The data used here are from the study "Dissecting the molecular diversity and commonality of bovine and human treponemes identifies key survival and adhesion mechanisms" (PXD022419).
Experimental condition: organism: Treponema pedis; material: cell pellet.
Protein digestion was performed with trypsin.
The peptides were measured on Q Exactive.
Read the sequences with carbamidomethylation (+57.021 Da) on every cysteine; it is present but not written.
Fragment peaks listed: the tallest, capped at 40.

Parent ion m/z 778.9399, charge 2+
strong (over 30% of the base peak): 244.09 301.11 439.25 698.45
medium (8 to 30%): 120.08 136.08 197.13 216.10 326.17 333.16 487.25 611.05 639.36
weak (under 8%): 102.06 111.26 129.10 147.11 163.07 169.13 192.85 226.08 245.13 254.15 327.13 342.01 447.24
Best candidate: NEGINFAIPVELLK - probable
Molecular formula: C72H117N17O21 | Calculated mass: 1555.8610 Da | From protein: Trypsin domain/PDZ (TPE_0180, S6A2I4) | Residues: 333-346 | Neutral mass: 1555.865 Da
Peak labels: 147.11 y1 | 698.45 y6 | 244.09 b2 | 301.11 b3 | 129.10 y1-H2O | 226.08 b2-H2O | 216.10 a2 | 169.13 PV-CO internal | 197.13 PV internal | 326.17 PVE internal | 333.16 NFA internal | 439.25 IPVE internal | 102.06 E immonium | 120.08 F immonium